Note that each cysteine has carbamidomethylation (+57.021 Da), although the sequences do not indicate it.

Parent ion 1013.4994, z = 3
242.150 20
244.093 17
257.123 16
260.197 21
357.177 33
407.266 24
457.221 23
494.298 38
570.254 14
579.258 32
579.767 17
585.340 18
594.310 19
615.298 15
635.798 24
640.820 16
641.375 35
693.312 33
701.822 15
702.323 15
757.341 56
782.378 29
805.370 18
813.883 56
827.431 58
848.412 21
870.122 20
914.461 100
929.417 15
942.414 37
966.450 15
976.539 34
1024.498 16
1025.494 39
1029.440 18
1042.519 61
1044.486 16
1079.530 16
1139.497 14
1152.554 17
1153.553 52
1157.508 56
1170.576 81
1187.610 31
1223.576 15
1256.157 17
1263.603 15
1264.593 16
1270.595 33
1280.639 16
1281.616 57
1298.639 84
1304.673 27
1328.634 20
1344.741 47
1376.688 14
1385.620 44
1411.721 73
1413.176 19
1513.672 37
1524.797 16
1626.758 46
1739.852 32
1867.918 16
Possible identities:
1. TAFHPDLCSQLDQLLQQQSGEFSFLK via the M+1 peak - probable
Mods: only the fixed ones
Matched intensity: 77%
Protein: Chromatin assembly factor 1 subunit A (CHAF1A, Q13111)
Organism: Homo sapiens
Peak identities: 242.150: int QL | 244.093: int DQ | 257.123: int QQ | 260.197: y2 | 357.177: int QLD | 407.266: y3 | 457.221: b4 | 494.298: y4 | 570.254: b10-H2O(2+) | 579.258: b10(2+) | 635.798: b11(2+) | 640.820: y11-H2O(2+) | 641.375: y5 | 693.312: b12(2+) | 757.341: b13(2+) | 782.378: b7 | 805.370: b14-NH3(2+) | 813.883: b14(2+) | 827.431: y7 | 914.461: y8 | 942.414: b8 | 1024.498: y9-H2O | 1025.494: y9-NH3 | 1029.440: b9 | 1042.519: y9 | 1139.497: b10-H2O | 1153.553: y10-NH3 | 1157.508: b10 | 1170.576: y10 | 1263.603: b22-H2O(2+) | 1270.595: b11 | 1280.639: y11-H2O | 1281.616: y11-NH3 | 1298.639: y11 | 1385.620: b12 | 1411.721: y12 | 1513.672: b13 | 1524.797: y13 | 1626.758: b14 | 1739.852: b15 | 1867.918: b16

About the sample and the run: Sample: Homo sapiens. Recorded for this sample: run type: fraction series; material: cell lysate tryptic digest; method: 2D SCX-RP UHPLC-MS/MS, long gradients; fraction: SCX 50 mM salt step. Proteolysis was carried out with trypsin. Fragmentation by HCD.